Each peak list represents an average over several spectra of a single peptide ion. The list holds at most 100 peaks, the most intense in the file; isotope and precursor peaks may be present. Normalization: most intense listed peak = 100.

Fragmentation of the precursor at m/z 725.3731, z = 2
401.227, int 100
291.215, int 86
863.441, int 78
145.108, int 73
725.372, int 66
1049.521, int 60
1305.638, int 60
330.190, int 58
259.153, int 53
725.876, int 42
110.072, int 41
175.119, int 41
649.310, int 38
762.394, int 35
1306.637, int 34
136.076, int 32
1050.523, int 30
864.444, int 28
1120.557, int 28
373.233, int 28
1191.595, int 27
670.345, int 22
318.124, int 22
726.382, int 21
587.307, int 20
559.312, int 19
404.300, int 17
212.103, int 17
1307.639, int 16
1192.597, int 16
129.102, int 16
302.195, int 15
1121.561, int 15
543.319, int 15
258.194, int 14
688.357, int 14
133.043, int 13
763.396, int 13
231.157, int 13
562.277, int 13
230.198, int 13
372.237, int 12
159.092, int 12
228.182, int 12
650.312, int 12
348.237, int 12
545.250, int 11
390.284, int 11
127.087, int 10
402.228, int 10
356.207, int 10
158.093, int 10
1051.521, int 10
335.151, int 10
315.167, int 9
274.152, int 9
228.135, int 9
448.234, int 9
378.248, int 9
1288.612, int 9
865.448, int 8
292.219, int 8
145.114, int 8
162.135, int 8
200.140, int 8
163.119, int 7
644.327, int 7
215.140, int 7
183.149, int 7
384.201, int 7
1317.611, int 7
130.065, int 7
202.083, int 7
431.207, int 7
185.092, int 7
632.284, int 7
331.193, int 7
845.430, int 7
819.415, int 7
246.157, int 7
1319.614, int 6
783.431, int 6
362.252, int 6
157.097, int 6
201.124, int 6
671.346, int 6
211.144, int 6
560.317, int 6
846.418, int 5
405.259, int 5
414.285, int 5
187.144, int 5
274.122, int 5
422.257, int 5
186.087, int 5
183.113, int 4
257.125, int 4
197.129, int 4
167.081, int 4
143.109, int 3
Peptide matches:
#1 (itraq4)-NAAWTLSNLC(cam)R	99%
Modifications: an iTRAQ 4-plex tag on the N-terminus and carbamidomethylation on C10
Elemental formula: C59[13C]3H100N19[15N]O18S
Matched intensity: 67%
Bonds covered: 10 of 10
Stretches of unproven order: none
Assigned peaks: 401.227 is b(3); 863.441 is y(7); 145.108 is intact tag; 725.372 is precursor²⁺; 1049.521 is y(8); 330.190 is b(2); 259.153 is b(1); 725.876 is precursor²⁺+i; 175.119 is y(1); 649.310 is y(5); 762.394 is y(6); 1050.523 is y(8)+i; 864.444 is y(7)+i; 1120.557 is y(9); 373.233 is a(3); 1191.595 is y(10); 670.345 is b(5)-H2O; 318.124 is y(2)-NH3; 726.382 is precursor²⁺+2i; 587.307 is b(4); 559.312 is a(4); 1192.597 is y(10)+i; 302.195 is a(2); 1121.561 is y(9)+i; 688.357 is b(5); 133.043 is immonium C(cam); 763.396 is y(6)+i; 231.157 is a(1); 562.277 is y(4); 159.092 is immonium W; 650.312 is y(5)+i; 545.250 is y(4)-NH3; 402.228 is b(3)+i; 158.093 is y(1)-NH3; 1051.521 is y(8)+2i; 335.151 is y(2); 315.167 is int LSN; 228.135 is int NL; 448.234 is y(3); 865.448 is y(7)+2i; 200.140 is int NL-CO; 215.140 is int TL; 384.201 is b(3)-NH3; 202.083 is int SN; 431.207 is y(3)-NH3; 632.284 is y(5)-NH3; 331.193 is b(2)+i; 845.430 is y(7)-H2O; 783.431 is b(6)-H2O; 201.124 is int LS; 671.346 is b(5)-H2O+i; 560.317 is a(4)+i; 846.418 is y(7)-NH3; 187.144 is int TL-CO; 274.122 is int LC(cam); 183.113 is int LS-H2O; 197.129 is int TL-H2O

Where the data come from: The sample originates from Plasmodium falciparum. For these spectra the fragmentation method was HCD.